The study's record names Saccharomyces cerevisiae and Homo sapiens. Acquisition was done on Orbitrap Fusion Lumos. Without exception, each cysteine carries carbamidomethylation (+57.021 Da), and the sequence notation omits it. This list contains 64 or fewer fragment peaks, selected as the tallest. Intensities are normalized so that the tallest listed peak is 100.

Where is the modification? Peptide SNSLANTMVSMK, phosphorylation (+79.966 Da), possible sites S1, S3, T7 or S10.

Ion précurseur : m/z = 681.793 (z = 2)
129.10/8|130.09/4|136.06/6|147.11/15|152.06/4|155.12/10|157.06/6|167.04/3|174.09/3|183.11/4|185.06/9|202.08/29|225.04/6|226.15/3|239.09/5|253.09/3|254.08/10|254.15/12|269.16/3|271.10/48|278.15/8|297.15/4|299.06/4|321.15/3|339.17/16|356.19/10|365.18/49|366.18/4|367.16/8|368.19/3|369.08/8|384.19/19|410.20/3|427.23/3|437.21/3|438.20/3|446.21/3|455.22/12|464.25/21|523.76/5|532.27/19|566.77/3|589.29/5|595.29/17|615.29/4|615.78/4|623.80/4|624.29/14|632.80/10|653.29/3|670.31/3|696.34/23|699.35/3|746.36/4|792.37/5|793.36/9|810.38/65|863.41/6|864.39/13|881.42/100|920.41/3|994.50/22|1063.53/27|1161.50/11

Assigned site S3: SNS(ph)LANTMVSMK. Fits S3, not S1: b2 at 202.08 and y10 at 1161.50. The site that agrees with y6 at 696.34, y7 at 810.38 and y8 at 881.42 is S3 and not T7. The signal assigned to y3 at 365.18, y7 at 810.38 and y8 at 881.42 is compatible with S3 and not with S10.

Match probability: 0.99
Peak labels: 881.42 y8, 810.38 y7, 365.18 y3, 271.10 b3-H3PO4, 202.08 b2, 1063.53 y10-H3PO4, 696.34 y6, 994.50 y9, 464.25 y4, 532.27 y10-H3PO4 2+, 384.19 b4-H3PO4, 595.29 y5, 147.11 y1, 864.39 y8-NH3, 455.22 b5-H3PO4, 1161.50 y10, 632.80 p-H3PO4 2+, 185.06 b2-NH3, 793.36 y7-NH3, 129.10 y1-H2O, 369.08 b3, 278.15 y2, 863.41 y8-H2O, 792.37 y7-H2O, 589.29 y11-H3PO4 2+, 130.09 y1-NH3, 174.09 a2, 670.31 b7-H3PO4, 446.21 int(NTMV)